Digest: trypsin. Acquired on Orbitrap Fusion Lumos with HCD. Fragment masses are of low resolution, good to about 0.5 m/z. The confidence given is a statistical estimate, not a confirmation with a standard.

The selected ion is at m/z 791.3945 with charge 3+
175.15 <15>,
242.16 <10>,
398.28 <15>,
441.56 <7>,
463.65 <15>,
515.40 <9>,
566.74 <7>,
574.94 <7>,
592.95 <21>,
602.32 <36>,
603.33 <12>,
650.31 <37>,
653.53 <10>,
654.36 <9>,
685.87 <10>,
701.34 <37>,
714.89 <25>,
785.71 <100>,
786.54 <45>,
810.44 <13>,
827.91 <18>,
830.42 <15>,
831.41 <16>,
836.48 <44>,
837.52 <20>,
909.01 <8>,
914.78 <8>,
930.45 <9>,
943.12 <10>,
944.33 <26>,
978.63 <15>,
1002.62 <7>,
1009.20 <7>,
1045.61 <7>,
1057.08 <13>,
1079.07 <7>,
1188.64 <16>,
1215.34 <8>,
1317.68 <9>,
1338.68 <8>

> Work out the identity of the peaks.
175.15: y1 +R | 515.40: y4 +NIL | 602.32: y5 +S | 701.34: y6 +V | 830.42: y7 +E | 1188.64: y10 +DEN | 1317.68: y11 +E | 242.16: b2 +LQ | 398.28: b3 +R | 441.56: b7++ | 592.95: b10++ +SSE | 650.31: b11++ +D | 714.89: b12++ +E | 836.48: b14++ +NE | 930.45: y16-H2O++ | 1057.08: y18-H2O++ | 785.71: p-H2O+++ | 603.33: y5 isotope

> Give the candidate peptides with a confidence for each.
{"LQRPKEESSEDENEVSNILR": "99%"}

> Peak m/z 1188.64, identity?
The m/z 1188.64 peak is y10, meaning the last 10 residues (DENEVSNILR), charge 1+.

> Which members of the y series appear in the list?
y1, y4, y5, y6, y7, y10 and y11.

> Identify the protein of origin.
OTU domain-containing protein 4 (Otud4, B2RRE7), residues 1009 to 1028.